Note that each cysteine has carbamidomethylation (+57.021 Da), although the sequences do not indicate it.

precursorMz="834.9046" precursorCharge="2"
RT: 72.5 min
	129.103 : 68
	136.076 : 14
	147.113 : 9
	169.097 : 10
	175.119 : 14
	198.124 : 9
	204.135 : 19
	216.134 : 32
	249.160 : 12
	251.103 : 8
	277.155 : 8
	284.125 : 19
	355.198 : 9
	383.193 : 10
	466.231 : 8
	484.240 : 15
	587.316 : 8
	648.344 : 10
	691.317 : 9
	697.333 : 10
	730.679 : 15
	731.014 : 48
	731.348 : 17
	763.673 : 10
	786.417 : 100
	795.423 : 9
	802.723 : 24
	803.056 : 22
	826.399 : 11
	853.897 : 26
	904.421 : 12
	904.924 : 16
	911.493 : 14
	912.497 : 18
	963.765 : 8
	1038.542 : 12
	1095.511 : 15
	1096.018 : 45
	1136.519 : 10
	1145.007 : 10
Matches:
- YIEKGS[Phospho]PLNSPLDR (confidence 0.90)
Chemical formula: C70H114N19O26P | Precursor mass error: +1.6 ppm | Intensity explained: 11% | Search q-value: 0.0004 | Source protein: Protein phosphatase 1 regulatory subunit 29 (ELFN2, Q5R3F8) | Location: 663-676 | Precursor neutral mass: 1667.795 Da | Stretches of unproven order: Y1-I2, E3-S6, P7-N9, S10-D13
Peak labels: 175.119 = y1 +R | 587.316 = y5 | 911.493 = y8 +PLN | 277.155 = b2 +YI | 249.160 = a2 | 826.399 = precursor-NH3++ | 136.076 = immonium Y

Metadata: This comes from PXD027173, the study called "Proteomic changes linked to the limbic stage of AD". The sample analysed here came from Homo sapiens. The sample: material: brain tissue, entorhinal cortex; clinical group: Alzheimer's disease (Braak stage III-IV); extract: Fe(III)-IMAC phosphopeptide enrichment. The peptides result from digestion with trypsin. Setup: Q Exactive HF, HCD.